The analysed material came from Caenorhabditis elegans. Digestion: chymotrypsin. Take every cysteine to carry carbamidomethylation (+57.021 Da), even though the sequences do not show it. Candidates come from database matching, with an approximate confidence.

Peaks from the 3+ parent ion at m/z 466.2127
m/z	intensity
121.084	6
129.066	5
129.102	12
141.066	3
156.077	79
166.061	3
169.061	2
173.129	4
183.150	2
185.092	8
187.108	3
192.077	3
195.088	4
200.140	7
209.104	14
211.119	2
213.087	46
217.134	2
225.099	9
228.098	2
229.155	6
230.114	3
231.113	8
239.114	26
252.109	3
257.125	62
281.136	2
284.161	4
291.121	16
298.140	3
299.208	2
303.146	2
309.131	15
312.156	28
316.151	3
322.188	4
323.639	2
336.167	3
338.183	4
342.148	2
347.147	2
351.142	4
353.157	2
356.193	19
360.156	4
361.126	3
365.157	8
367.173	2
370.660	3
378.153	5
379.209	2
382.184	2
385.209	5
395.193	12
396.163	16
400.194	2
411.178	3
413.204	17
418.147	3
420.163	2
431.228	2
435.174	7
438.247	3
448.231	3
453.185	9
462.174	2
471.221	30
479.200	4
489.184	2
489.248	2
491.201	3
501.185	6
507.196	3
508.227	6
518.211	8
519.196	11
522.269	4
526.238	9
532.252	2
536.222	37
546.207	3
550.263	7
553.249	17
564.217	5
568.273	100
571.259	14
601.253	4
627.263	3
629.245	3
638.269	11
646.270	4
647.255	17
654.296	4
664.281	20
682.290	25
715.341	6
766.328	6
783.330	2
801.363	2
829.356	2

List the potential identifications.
{"GNHSGTQFPDVTH": "almost certain, 99%"}

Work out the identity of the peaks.
| m/z | ion |
|---|---|
| 156.077 | y_1 |
| 257.125 | y_2 |
| 129.066 | y_2²⁺ |
| 356.193 | y_3 |
| 471.221 | y_4 |
| 568.273 | y_5 |
| 715.341 | y_6 |
| 309.131 | b_3 |
| 396.163 | b_4 |
| 453.185 | b_5 |
| 682.290 | b_7 |
| 829.356 | b_8 |
| 239.114 | y_2-H2O |
| 338.183 | y_3-H2O |
| 550.263 | y_5-H2O |
| 291.121 | b_3-H2O |
| 378.153 | b_4-H2O |
| 435.174 | b_5-H2O |
| 536.222 | b_6-H2O |
| 664.281 | b_7-H2O |
| 281.136 | a_3 |
| 654.296 | a_7 |
| 801.363 | a_8 |
| 185.092 | int(PD-CO) |
| 213.087 | int(PD) |
| 225.099 | int(HS) |
| 230.114 | int(TQ) |
| 252.109 | int(NH) |
| 298.140 | int(DVT-H2O) |
| 312.156 | int(PDV) |
| 316.151 | int(DVT) |
| 360.156 | int(FPD) |
| 413.204 | int(PDVT) |

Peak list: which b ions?
b3, b4, b5, b7 and b8.